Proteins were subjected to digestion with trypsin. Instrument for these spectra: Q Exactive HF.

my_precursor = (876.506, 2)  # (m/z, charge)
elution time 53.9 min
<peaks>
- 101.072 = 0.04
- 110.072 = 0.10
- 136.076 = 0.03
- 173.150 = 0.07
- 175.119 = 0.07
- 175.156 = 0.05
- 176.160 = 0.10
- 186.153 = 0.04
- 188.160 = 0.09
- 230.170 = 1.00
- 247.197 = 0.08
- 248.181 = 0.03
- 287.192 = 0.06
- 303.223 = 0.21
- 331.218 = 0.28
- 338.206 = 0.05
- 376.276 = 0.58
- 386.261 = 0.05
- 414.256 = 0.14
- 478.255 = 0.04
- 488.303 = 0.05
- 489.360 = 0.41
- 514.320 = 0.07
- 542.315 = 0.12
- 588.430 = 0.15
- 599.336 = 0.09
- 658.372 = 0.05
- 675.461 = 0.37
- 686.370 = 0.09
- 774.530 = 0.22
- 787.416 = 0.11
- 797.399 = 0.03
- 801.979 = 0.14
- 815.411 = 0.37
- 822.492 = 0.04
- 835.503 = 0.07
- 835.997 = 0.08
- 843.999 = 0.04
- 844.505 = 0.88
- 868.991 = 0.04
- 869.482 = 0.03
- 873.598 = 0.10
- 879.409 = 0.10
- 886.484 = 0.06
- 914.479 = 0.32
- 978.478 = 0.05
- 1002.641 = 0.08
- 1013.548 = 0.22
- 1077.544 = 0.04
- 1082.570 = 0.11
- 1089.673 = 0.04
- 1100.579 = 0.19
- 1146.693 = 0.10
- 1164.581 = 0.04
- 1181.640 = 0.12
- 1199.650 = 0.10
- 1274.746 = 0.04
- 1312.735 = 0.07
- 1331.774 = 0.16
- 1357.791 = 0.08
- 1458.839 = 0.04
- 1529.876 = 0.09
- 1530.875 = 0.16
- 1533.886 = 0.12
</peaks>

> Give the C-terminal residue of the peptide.
Lysine, i.e. K.

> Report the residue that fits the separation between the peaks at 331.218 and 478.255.
The difference is 147.037, which corresponds to methionine (M) with oxidation, residue mass 147.035.

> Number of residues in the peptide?
It has 12 residues.

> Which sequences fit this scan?
1. [TMT6plex]-TM[Oxidation]QGSEVVSVLK[TMT6plex] - secure

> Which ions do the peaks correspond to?
| m/z | ion |
|---|---|
| 101.072 | immonium Q |
| 230.170 | cleaved tag |
| 303.223 | a(1) |
| 331.218 | b(1) |
| 376.276 | y(1) |
| 414.256 | b(2)-CH4SO |
| 478.255 | b(2) |
| 489.360 | y(2) |
| 542.315 | b(3)-CH4SO |
| 588.430 | y(3) |
| 599.336 | b(4)-CH4SO |
| 675.461 | y(4) |
| 686.370 | b(5)-CH4SO |
| 774.530 | y(5) |
| 815.411 | b(6)-CH4SO |
| 844.505 | parent-CH4SO++ |
| 873.598 | y(6) |
| 879.409 | b(6) |
| 914.479 | b(7)-CH4SO |
| 978.478 | b(7) |
| 1002.641 | y(7) |
| 1013.548 | b(8)-CH4SO |
| 1077.544 | b(8) |
| 1089.673 | y(8) |
| 1100.579 | b(9)-CH4SO |
| 1146.693 | y(9) |
| 1164.581 | b(9) |
| 1199.650 | b(10)-CH4SO |
| 1274.746 | y(10) |
| 1312.735 | b(11)-CH4SO |
| 1357.791 | y(11)-CH4SO |

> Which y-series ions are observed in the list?
y1, y2, y3, y4, y5, y6, y7, y8, y9 and y10.

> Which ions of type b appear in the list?
b1, b2, b6, b7, b8 and b9.